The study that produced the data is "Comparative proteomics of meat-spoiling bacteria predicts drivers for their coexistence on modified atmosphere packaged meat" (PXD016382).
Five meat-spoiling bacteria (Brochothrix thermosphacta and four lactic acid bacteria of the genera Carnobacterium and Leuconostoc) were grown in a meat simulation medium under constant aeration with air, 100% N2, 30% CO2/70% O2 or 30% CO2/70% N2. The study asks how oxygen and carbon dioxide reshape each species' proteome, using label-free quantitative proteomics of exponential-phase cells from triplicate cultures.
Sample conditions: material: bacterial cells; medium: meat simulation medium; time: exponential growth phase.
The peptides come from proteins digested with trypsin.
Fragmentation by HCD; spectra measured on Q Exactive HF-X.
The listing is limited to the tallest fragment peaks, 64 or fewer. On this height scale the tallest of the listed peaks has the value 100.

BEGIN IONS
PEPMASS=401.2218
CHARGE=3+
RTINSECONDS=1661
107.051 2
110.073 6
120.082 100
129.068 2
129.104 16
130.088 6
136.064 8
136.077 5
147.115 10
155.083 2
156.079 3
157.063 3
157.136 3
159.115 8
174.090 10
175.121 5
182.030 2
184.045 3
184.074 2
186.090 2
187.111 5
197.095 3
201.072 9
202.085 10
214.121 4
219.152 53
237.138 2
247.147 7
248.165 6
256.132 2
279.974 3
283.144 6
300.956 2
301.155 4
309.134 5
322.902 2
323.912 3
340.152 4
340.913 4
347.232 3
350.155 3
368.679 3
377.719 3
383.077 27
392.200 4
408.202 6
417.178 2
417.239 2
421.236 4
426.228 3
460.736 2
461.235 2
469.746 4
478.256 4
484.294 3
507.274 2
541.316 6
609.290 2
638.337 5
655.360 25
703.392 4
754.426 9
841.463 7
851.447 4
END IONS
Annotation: immonium H (110.07); immonium F (120.08); y1-H2O (129.10); y1-NH3 (130.09); y1 (147.12); SV-CO internal (159.12); NS-CO internal (174.09); NS-H2O internal (184.07); SV internal (187.11); NS internal (202.09); VN internal (214.12); a2 (219.15); HV internal (237.14); b2 (247.15); y2 (248.17); VNS-H2O internal (283.14); VNS internal (301.16); NGH internal (309.13); y3 (347.23); y7^2+ (377.72); VNGH internal (408.20); y8^2+ (421.24); y9-NH3^2+ (469.75); y9^2+ (478.26); y4 (484.29); y5 (541.32); y6-NH3 (638.34); y6 (655.36); y7 (754.43); y8 (841.46)
Top candidate: FVNSVNGHVTK
Assignment confidence: 0.99
Mods: none
Chemical formula: C53H84N16O16
Explained intensity: 72%
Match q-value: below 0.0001
Observed mass: 1200.644 Da
Residues whose order the peaks leave open: F1-V2